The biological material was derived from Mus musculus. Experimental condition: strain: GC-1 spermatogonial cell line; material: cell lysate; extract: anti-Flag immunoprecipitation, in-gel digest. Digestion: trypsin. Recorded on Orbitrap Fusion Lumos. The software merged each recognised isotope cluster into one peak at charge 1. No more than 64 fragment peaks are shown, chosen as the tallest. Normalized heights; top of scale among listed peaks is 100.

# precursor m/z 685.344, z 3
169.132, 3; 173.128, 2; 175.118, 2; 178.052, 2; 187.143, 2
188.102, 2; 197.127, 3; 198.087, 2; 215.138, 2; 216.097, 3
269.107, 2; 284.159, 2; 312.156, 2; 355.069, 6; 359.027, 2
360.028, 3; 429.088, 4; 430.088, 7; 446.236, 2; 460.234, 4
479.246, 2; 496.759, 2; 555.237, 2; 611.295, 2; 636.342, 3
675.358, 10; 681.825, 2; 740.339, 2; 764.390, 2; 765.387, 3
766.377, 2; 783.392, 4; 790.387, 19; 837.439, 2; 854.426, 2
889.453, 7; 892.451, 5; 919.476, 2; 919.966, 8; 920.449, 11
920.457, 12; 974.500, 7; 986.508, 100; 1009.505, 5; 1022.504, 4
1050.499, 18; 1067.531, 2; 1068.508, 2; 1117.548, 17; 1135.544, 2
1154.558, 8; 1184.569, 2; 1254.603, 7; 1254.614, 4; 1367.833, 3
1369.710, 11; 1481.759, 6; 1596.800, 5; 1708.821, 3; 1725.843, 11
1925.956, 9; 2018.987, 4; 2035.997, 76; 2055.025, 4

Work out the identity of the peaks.
y1 +R 175.118; y5 675.358; y6 +D 790.387; y7 +V 889.453; y8 +P 986.508; y9 +M 1117.548; y10 +H 1254.603; y12 +KV 1481.759; y13 +D 1596.800; y14 +E 1725.843; y15^2 +I 919.966; y16 +S 1925.956; b2 +QS 216.097; b9 1068.508; y14-NH3 1708.821; y14-H2O^2 854.426; b2-H2O 198.087; b3-NH3 312.156; b5-H2O 555.237; b7-NH3 783.392; b8-NH3 920.449; b8-H2O^2 460.234; b9-H2O 1050.499; b12-NH3^2 681.825; a2 188.102; internal PV-CO 169.132; internal PV 197.127; internal HM 269.107

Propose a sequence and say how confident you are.
QSIEDKVHMPVDC[Carbamidomethyl]INIR 99%

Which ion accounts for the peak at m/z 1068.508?
m/z: 1068.508 | Ion: b9 | Description: the first 9 residues (QSIEDKVHM), charge 1+